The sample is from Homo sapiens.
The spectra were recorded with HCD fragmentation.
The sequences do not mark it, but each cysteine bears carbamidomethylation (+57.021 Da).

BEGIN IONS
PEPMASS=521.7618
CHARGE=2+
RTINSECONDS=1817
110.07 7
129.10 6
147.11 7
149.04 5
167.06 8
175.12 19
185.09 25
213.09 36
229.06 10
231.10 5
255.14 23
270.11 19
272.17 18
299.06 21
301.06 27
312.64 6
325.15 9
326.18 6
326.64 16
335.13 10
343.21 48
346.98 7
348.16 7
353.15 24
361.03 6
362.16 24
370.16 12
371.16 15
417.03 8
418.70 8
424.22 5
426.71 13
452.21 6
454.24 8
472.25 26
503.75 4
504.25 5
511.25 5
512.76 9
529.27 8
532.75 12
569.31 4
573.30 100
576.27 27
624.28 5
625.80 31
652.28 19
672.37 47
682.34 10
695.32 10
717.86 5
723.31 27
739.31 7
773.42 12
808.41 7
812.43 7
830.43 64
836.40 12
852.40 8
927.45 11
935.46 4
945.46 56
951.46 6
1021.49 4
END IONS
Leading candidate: PDGTVTEAPR (0.99)
Formula: C43H71N13O17
Monoisotopic mass: 1041.5091 Da
Precursor mass error: -0.0 ppm
Backbone bonds with an ion: 9 of 9
Species: Homo sapiens
Observed mass: 1041.509 Da
Order taken from the database: none
Annotated peaks: y1 at 175.12 | a2 at 185.09 | b2 at 213.09 | int(TE) at 231.10 | y2-NH3 at 255.14 | b3 at 270.11 | y2 at 272.17 | y3-NH3 at 326.18 | y3 at 343.21 | b4-H2O at 353.15 | b4 at 371.16 | b5-H2O at 452.21 | y4-H2O at 454.24 | y4 at 472.25 | prec-H2O^2+ at 512.76 | y5 at 573.30 | y6 at 672.37 | y7 at 773.42 | y8-H2O at 812.43 | y8 at 830.43 | y9-H2O at 927.45 | y9 at 945.46